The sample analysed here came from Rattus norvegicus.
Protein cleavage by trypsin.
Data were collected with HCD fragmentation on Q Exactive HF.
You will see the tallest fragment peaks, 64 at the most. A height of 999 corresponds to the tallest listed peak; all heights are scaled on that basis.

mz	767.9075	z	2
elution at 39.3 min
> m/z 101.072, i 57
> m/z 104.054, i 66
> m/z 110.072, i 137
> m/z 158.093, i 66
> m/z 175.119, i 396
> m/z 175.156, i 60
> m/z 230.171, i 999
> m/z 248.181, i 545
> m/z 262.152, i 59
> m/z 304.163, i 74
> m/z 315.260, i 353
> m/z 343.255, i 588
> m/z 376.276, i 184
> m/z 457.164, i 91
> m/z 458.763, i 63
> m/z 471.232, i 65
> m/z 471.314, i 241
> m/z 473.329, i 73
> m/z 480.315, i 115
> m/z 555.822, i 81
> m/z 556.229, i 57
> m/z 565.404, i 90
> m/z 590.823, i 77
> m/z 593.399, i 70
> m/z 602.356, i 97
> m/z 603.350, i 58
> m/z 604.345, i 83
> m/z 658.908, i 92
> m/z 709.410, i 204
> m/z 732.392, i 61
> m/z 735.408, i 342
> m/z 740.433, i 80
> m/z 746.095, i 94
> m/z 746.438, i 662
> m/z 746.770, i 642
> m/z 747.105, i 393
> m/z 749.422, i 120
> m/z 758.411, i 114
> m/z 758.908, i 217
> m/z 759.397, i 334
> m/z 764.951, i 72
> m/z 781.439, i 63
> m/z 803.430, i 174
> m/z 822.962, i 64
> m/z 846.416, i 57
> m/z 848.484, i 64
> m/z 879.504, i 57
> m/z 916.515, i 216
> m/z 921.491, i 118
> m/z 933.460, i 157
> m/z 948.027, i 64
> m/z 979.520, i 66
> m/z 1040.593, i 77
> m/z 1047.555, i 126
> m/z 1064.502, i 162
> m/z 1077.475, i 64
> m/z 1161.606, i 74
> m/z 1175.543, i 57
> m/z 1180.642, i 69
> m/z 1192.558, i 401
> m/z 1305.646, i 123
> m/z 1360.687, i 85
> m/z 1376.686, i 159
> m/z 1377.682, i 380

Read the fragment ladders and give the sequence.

The neutral mass calculated from the precursor m/z 767.9075 and charge 2+ is 1533.800 Da.

y series from the C-terminal end, starting value H2O + H+ (19.018):
y1 175.119: +156.101 = R
y? 933.460: +758.341 = residues not identified by this step
y? 1064.502: +131.042 = M
y? 1192.558: +128.056 = Q
Final y -> MH+: 342.25 = L/I with the terminal +229.16

For the b series, read from the N-terminus and start from a proton (1.007):
b1 343.255: +342.248 = L/I with the terminal +229.16
b2 471.314: +128.059 = Q
b3 602.356: +131.042 = M
b5 803.430: +201.074 = a gap that could be N + S
b6 916.515: +113.085 = L/I
b7 1047.555: +131.040 = M
b8 1161.606: +114.051 = N
b10 1360.687: +199.081 = a gap that could be A + Q
The gap from the last b ion to the whole peptide (MH+, less water) is 156.11, which corresponds to R

These steps get as far as (+229.16)-LQM(201.074 Da)LMN(199.081 Da)R, leaving the gaps open. L = Leu or Ile.

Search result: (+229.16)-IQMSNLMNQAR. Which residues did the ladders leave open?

201.074 Da is SN, whose residues add up to 201.075.
199.081 Da is QA, whose residues add up to 199.096.
Whole peptide: calculated 1533.796 Da, measured 1533.800.

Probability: 99%
Assignments: 230.17 [intact tag], 343.26 [b1+], 1192.56 [y10+], 175.12 [y1+], 315.26 [a1+], 759.40 [prec-NH3++], 471.31 [b2+], 758.91 [prec-H2O++], 916.52 [b6+], 803.43 [b5+], 1064.50 [y9+], 933.46 [y8+], 1047.56 [b7+], 602.36 [b3+], 1360.69 [b10+], 1161.61 [b8+], 104.05 [immonium M], 158.09 [y1-NH3+], 471.23 [y4-NH3+], 101.07 [immonium Q], 1175.54 [y10-NH3+]